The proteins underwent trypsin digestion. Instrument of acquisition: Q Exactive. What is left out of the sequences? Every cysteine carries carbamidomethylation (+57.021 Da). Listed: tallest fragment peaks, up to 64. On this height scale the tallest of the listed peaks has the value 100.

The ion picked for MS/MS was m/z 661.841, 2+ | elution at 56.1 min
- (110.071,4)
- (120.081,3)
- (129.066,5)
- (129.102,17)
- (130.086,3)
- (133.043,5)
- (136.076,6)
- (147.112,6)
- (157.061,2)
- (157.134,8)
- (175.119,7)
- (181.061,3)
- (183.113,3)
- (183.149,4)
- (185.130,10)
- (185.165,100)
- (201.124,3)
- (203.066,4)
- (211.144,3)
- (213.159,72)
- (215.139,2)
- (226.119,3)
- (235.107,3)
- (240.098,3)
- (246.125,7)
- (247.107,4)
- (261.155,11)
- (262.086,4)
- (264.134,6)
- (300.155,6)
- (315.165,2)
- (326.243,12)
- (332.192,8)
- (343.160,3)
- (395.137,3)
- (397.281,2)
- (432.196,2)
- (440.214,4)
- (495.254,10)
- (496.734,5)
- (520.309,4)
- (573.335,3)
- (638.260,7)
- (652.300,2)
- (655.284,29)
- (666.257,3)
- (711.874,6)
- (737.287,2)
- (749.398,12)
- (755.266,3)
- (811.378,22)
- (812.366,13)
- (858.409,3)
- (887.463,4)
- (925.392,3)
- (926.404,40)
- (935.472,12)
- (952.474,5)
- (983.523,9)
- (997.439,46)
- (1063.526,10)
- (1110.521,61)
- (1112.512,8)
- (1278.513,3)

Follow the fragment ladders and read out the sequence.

Precursor m/z 661.841, charge 2+, neutral mass 1321.667 Da.

y ladder as read from the C-terminus, with water plus a proton (19.018) as the base:
y1 147.112: +128.094 = K
y2 261.155: +114.043 = N
y3 332.192: +71.037 = A
y4 495.254: +163.062 = Y
y5 655.284: +160.030 = C(+57.02)
y 811.378: +156.094 = a gap that may be R, or G + V (this step gives no order)
y 926.404: +115.026 = D
y 997.439: +71.035 = A
y 1110.521: +113.082 = L/I
Last y ion to MH+: 212.15 = a gap that may be L/I + V (this step gives no order)

b series, read from the N-terminus, starting from a proton (1.007):
b2 213.159: +212.152 = a gap that may be L/I + V (this step gives no order)
b3 326.243: +113.084 = L/I
b4 397.281: +71.038 = A

Result: [gap 212.152]LAD[gap 156.094]CYANK, incomplete where a mass is shown. Mass does not tell L from I, so L stands for either.

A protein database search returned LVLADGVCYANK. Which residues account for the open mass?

212.152 = LV (calculated 212.152)
156.094 = GV (calculated 156.090)
Its calculated mass is 1321.670 Da, and the precursor gives 1321.667.

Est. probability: 0.99
Assignments: 147.112 -> y1, 261.155 -> y2, 332.192 -> y3, 495.254 -> y4, 655.284 -> y5, 811.378 -> y7, 926.404 -> y8, 997.439 -> y9, 1110.521 -> y10, 213.159 -> b2, 326.243 -> b3, 397.281 -> b4, 129.102 -> y1-H2O, 130.086 -> y1-NH3, 315.165 -> y3-NH3, 638.260 -> y5-NH3, 185.165 -> a2, 157.134 -> LA-CO internal, 185.130 -> LA internal, 235.107 -> YA internal, 300.155 -> LAD internal, 343.160 -> ADGV internal, 395.137 -> CYA internal, 133.043 -> imm C(cam), 136.076 -> imm Y
Probably mixed in: NM(ox)GAWSYVQPR, charge 2, m/z 662.81; its peaks: 175.119 -> y1, 262.086 -> b2, 749.398 -> y6, 925.392 -> b8, 935.472 -> y7, 1063.526 -> y9